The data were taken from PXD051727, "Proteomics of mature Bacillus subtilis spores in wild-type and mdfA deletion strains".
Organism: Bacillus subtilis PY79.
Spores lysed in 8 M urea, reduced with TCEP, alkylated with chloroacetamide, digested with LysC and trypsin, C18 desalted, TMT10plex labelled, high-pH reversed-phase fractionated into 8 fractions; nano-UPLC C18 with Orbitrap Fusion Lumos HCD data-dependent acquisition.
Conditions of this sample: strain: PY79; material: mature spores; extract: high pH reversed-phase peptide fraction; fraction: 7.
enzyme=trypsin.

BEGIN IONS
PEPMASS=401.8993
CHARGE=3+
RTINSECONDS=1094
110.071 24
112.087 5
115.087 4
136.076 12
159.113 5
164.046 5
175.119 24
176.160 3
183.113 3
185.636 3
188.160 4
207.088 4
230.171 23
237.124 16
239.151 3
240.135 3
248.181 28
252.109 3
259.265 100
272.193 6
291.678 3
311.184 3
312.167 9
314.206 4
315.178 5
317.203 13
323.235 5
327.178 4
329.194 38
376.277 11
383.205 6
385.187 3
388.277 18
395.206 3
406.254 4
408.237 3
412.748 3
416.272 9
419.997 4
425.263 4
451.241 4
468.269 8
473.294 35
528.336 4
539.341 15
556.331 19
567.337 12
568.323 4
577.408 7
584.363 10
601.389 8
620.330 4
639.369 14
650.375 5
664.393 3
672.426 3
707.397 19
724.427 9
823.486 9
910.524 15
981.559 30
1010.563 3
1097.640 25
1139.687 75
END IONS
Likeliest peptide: [TMT6plex]-SVGM[Oxidation]VRPGR (prob. 99%)
Modifications: a TMT 6/10/11-plex tag on the N-terminus and oxidation on M4 | Calculated monoisotopic mass: 1202.6757 Da | Precursor error: +0.3 ppm | Backbone bonds with an ion: 6 of 8 | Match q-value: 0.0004 | Organism: Bacillus subtilis | Measured neutral mass: 1202.676 Da | Stretches of unproven order: V5-R6, P7-G8
Fragment matches:
- 112.087: imm. R-NH3
- 175.119: y1
- 230.171: cleaved tag
- 311.184: y3-H2O
- 312.167: y3-NH3
- 317.203: b1
- 329.194: y3
- 388.277: a2
- 416.272: b2
- 468.269: y4-NH3
- 473.294: b3
- 556.331: b4-CH4SO
- 567.337: y5-NH3
- 584.363: y5
- 620.330: b4
- 724.427: y7-CH4SO